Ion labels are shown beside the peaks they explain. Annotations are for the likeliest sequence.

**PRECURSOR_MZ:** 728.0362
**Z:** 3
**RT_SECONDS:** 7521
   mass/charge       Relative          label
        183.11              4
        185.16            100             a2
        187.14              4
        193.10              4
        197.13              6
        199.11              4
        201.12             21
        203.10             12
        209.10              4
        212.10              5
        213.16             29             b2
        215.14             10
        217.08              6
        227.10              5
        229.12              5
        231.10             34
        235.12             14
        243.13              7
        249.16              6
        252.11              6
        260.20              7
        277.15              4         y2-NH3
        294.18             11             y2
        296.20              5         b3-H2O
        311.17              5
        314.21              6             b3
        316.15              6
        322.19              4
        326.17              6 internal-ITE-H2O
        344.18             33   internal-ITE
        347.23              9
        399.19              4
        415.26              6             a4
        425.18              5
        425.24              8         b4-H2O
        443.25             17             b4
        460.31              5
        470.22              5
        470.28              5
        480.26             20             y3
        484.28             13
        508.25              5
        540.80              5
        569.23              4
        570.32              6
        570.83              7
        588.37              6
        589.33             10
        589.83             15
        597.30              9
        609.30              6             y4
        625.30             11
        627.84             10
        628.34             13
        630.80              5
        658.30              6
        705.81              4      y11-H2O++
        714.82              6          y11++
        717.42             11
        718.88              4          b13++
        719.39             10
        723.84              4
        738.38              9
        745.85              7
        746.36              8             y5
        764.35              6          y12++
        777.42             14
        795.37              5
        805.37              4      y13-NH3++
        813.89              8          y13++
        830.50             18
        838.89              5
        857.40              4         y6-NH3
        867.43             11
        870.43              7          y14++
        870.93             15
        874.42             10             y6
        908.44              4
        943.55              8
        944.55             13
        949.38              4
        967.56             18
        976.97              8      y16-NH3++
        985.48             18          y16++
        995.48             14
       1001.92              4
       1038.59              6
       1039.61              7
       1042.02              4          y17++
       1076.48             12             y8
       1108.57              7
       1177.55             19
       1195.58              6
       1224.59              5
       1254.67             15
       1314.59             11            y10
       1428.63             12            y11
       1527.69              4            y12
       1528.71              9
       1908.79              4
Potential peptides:
1. VITELVVNHTSDQHEWFK (0.99)
Monoisotopic mass: 2181.0855 Da; Cleavages seen: 14 of 17; Source protein: Maltokinase (treS, Q8KAR7); Location: 106-123; Organism: Chlorobaculum tepidum; Precursor neutral mass: 2181.087 Da; Order not fixed by the main ion series: H9-T10, S11-D12, F17-K18

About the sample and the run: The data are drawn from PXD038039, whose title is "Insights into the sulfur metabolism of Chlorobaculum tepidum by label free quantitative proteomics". Sample origin: Chlorobaculum tepidum TLS. Sample details: material: whole cell lysate; time: 20 hours post incubation. The peptides come from proteins digested with trypsin. Acquired with HCD fragmentation.